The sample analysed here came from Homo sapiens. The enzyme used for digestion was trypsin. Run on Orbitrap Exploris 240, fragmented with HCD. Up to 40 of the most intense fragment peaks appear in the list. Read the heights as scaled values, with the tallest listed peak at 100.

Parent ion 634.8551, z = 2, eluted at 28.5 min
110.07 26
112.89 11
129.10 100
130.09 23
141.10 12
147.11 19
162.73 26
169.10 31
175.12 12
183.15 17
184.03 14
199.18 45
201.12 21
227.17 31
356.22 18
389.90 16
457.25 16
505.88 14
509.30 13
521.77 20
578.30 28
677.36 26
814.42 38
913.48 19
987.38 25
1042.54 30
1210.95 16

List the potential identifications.
ILEVHVDKGMK (confidence 99%)

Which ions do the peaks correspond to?
- 129.10: y1-H2O
- 199.18: a2
- 814.42: y7
- 227.17: b2
- 1042.54: y9
- 578.30: y5
- 110.07: imm. H
- 677.36: y6
- 130.09: y1-NH3
- 521.77: y9++
- 913.48: y8
- 147.11: y1
- 356.22: b3
- 457.25: y8++

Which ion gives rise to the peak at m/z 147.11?
The m/z 147.11 peak is y1, meaning the last residue (K), charge 1+.

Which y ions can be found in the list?
y1, y5, y6, y7, y8 and y9.

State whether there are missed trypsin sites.
Count: 1. Location: after K8.

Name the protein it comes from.
DnaJ homolog subfamily A member 2 (DNAJA2, O60884), residues 216 to 226.